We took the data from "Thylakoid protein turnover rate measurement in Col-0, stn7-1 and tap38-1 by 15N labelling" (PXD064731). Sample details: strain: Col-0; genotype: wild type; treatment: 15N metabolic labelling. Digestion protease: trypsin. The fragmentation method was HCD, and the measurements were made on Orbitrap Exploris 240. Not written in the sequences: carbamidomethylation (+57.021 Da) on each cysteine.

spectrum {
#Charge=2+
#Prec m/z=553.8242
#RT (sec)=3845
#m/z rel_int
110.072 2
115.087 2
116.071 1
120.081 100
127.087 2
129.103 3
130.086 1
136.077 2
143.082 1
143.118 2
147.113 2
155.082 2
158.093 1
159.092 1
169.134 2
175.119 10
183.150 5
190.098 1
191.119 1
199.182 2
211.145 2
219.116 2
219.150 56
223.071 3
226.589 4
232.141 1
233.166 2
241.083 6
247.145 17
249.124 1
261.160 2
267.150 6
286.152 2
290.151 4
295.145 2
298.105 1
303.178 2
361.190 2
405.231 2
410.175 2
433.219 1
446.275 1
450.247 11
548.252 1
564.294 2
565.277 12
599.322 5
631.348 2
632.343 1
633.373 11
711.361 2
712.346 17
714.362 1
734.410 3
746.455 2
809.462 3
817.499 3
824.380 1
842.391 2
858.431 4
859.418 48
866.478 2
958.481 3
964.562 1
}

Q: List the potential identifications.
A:
1. AAFALPTFLR (almost certain, 99%)

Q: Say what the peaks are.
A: a2 at 115.087; immonium F at 120.081; b2 at 143.082; y1-NH3 at 158.093; y1 at 175.119; b3 at 290.151; b4 at 361.190; y5 at 633.373; y6 at 746.455; y7 at 817.499; y8 at 964.562

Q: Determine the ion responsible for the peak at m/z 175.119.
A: m/z: 175.119 | Ion: y1 | Description: the last residue (R), charge 1+

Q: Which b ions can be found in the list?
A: b2, b3 and b4.

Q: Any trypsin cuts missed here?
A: No missed cleavages.

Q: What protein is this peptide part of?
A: Spermine synthase (SPMS, Q94BN2), residues 341 to 350; the same sequence is also encoded elsewhere (other genes: 3).